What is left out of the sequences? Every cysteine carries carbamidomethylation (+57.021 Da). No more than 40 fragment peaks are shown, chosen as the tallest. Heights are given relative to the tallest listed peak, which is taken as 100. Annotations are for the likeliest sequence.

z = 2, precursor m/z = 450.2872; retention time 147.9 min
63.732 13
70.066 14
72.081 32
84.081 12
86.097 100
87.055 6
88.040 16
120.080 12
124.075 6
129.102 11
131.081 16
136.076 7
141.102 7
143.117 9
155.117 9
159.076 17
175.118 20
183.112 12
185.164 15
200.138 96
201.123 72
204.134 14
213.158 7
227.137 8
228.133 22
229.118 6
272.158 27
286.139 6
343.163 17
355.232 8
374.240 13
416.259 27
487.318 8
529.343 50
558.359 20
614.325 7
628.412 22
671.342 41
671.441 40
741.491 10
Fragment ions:
y1 +R: 175.12
y4 +GLA: 416.26
y5 +L: 529.34
y6 +V: 628.41
y7 +L: 741.49
b2 +SA: 159.08
b3 +L: 272.16
a2: 131.08
internal LGLA: 355.23
imm. V: 72.08
imm. L/I: 86.10
Candidates:
- SALVLGLAR, possible, 50%
- SALVLGIAR, possible, 50%
Neutral mass: 898.560 Da

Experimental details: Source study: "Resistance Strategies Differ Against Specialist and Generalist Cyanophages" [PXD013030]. Sample conditions: organism: Synechococcus; treatment: cyanophage infection. Protease for the digest: trypsin. Instrument: Q Exactive (fragmentation by HCD).